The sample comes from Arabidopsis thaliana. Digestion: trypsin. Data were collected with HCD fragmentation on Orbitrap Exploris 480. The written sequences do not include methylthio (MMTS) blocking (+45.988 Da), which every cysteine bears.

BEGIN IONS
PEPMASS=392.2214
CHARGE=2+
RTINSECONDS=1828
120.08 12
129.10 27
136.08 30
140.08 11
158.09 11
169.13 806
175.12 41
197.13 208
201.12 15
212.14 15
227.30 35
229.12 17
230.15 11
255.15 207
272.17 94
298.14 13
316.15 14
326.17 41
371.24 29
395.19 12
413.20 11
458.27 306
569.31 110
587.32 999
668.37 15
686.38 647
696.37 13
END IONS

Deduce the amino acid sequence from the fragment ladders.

The precursor m/z of 392.2214 at charge 2+ translates to a neutral mass of 782.428 Da.

y fragments, read from the C-terminus, starting with one water and one proton (19.018):
y1 175.12: +156.10 = R
y2 272.17: +97.05 = P
y3 371.24: +99.07 = V
y4 458.27: +87.03 = S
y5 587.32: +129.05 = E
y6 686.38: +99.06 = V
Spacing between the final y ion and MH+: 97.06 = P

Take a proton (1.007) as the start and read the b series from the N-terminus:
b2 197.13: +196.12 = a gap (could be P + V, in either order)
b3 326.17: +129.04 = E
b4 413.20: +87.03 = S
Gap from the last b ion to MH+ - H2O: 352.22 = a stretch that the mass alone does not identify

The match is the peptide PVESVPR. Its calculated mass is 782.429 Da.

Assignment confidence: confident, 99%
Labelled peaks:
| m/z | ion |
|---|---|
| 158.09 | y1-NH3 |
| 169.13 | a2 |
| 175.12 | y1 |
| 197.13 | b2 |
| 201.12 | internal-VE-CO |
| 229.12 | internal-VE |
| 255.15 | y2-NH3 |
| 272.17 | y2 |
| 298.14 | internal-VES-H2O |
| 316.15 | internal-VES |
| 326.17 | b3 |
| 371.24 | y3 |
| 395.19 | b4-H2O |
| 413.20 | b4 |
| 458.27 | y4 |
| 569.31 | y5-H2O |
| 587.32 | y5 |
| 668.37 | y6-H2O |
| 686.38 | y6 |